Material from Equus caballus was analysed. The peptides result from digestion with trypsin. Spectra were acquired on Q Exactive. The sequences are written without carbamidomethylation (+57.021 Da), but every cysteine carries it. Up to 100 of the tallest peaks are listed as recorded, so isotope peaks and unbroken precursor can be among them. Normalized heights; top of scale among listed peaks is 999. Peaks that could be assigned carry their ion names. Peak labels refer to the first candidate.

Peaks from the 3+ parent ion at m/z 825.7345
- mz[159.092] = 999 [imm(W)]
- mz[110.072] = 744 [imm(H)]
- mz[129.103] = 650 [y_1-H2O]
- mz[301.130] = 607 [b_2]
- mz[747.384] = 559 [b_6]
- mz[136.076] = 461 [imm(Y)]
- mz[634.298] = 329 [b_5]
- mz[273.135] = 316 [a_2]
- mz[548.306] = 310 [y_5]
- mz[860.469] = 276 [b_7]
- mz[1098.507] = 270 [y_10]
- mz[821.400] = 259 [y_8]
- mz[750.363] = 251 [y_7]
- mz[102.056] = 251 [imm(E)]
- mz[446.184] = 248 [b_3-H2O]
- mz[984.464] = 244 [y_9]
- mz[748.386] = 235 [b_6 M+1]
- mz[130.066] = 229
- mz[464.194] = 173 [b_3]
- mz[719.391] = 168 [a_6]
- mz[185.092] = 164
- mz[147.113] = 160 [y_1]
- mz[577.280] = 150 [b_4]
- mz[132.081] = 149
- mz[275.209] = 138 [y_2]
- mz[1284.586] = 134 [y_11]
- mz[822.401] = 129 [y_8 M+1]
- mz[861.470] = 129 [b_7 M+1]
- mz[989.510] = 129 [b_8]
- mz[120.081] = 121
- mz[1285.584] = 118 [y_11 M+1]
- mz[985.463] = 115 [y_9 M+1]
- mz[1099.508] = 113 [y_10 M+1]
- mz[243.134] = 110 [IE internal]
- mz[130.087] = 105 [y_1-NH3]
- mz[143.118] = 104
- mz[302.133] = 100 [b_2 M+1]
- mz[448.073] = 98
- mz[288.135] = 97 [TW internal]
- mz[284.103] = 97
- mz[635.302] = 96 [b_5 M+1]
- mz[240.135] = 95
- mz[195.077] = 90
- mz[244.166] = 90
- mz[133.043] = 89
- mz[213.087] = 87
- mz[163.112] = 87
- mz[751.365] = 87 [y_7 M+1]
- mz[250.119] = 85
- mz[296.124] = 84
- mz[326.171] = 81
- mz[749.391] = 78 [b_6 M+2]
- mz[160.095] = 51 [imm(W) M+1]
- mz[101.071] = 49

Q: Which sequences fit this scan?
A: HYYIGIIETTWNYASDSGEKK - firm

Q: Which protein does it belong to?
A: Ceruloplasmin (CP, F6PQ46), residues 22 to 42.